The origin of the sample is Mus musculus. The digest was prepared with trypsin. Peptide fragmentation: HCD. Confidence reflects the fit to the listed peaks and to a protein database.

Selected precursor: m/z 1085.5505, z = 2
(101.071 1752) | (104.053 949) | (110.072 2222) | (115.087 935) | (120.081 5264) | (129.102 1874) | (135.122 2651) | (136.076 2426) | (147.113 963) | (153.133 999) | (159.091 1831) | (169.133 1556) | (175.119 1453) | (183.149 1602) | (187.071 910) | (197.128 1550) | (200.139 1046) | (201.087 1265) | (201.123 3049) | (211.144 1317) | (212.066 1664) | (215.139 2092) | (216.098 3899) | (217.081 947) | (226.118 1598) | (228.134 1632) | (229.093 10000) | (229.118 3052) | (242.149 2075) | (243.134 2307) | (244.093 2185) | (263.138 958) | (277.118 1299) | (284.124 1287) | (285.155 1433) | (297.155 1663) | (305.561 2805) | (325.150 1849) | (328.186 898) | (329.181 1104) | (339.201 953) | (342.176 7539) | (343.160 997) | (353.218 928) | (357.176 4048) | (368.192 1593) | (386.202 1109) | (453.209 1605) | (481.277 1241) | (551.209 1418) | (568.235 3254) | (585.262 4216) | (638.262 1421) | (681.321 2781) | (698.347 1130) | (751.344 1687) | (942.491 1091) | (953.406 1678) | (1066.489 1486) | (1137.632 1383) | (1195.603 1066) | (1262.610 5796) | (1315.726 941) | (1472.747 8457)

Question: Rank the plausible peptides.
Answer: NNIQDIPIPVLSDLC[Carbamidomethyl]EAMK (firm, 99%)

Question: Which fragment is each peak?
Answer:
mz,ion
147.113,y1
638.262,y5
751.344,y6
953.406,y8
1066.489,y9
1262.610,y11
1472.747,y13
229.093,b2
342.176,b3
585.262,b5
698.347,b6
129.102,y1-H2O
212.066,b2-NH3
325.150,b3-NH3
453.209,b4-NH3
568.235,b5-NH3
681.321,b6-NH3
169.133,internal PV-CO
183.149,internal IP-CO
197.128,internal PV
200.139,internal NI-CO
201.087,internal EA
201.123,internal LS
211.144,internal IP
216.098,internal QD-CO
228.134,internal NI
229.118,internal DI
242.149,internal IQ
244.093,internal QD
357.176,internal IQD
101.071,imm(Q)
104.053,imm(M)

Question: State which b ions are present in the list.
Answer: b2, b3, b5 and b6.

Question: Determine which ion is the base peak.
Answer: Ion: b2. m/z: 229.093. Corresponds to the first 2 residues (NN), charge 1+.

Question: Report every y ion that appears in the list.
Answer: y1, y5, y6, y8, y9, y11 and y13.